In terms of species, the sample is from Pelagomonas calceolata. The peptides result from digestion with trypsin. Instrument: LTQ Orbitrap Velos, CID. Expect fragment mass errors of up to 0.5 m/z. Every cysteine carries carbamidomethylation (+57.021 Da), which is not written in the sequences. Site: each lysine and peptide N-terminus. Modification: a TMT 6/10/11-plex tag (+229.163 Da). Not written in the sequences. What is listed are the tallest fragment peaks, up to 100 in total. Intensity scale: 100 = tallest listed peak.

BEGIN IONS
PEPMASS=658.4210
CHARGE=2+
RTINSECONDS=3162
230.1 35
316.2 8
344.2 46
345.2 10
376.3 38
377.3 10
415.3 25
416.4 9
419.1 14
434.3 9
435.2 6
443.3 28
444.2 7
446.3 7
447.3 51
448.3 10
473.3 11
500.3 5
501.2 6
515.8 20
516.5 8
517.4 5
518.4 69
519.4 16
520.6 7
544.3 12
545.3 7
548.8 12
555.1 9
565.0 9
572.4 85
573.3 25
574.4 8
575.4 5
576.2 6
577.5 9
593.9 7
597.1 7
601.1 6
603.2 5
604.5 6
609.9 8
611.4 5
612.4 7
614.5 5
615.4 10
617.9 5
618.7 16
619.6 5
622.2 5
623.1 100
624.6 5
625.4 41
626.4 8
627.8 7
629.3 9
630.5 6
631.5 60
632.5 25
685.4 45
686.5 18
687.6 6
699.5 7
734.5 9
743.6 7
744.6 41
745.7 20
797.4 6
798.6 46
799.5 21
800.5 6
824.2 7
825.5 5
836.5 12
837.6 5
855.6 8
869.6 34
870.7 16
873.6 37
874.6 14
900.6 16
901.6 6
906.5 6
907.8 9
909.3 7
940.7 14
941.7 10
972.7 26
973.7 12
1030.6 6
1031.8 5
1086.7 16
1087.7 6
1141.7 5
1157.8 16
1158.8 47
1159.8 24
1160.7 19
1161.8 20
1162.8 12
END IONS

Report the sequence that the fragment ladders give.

The neutral mass is 1314.827 Da for the 2+ precursor at m/z 658.4210.

With water plus a proton (19.018) as the starting point, the y ladder from the C-terminus reads:
y1 376.3: +357.3 = K(+229.16)
y2 447.3: +71.0 = A
y3 518.4: +71.1 = A
y4 631.5: +113.1 = L/I
y5 744.6: +113.1 = L/I
y6 873.6: +129.0 = E
y7 972.7: +99.1 = V
From the final y ion to the full peptide (MH+): 343.1 = N with the terminal +229.16

For the b series, read from the N-terminus and start from a proton (1.007):
b1 344.2: +343.2 = N with the terminal +229.16
b2 443.3: +99.1 = V
b3 572.4: +129.1 = E
b4 685.4: +113.0 = L/I
b5 798.6: +113.2 = L/I
b6 869.6: +71.0 = A
b7 940.7: +71.1 = A
How far from the last b ion to MH+ minus water? 357.1 = K(+229.16)

With a calculated mass of 1314.828 Da, NVELLAAK is the matched peptide. Telling L from I takes more than these masses.

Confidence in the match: almost certain, 99%
Assignments:
b3	572.4
y3	518.4
y4	631.5
y2	447.3
b1	344.2
b5	798.6
b4	685.4
y5	744.6
y1	376.3
y6	873.6
b6	869.6
b2	443.3
y7	972.7
b3 13C	573.3
a2	415.3
y4 13C	632.5
b5 13C	799.5
y5 13C	745.7
b4 13C	686.5
y3 13C	519.4
b6 13C	870.7
b7	940.7
y6 13C	874.6
a3	544.3
y7 13C	973.7
y2 13C	448.3
b7 13C	941.7
y1 13C	377.3
y6-H2O	855.6
a1	316.2
b2 13C	444.2
y3-H2O	500.3
y4-NH3	614.5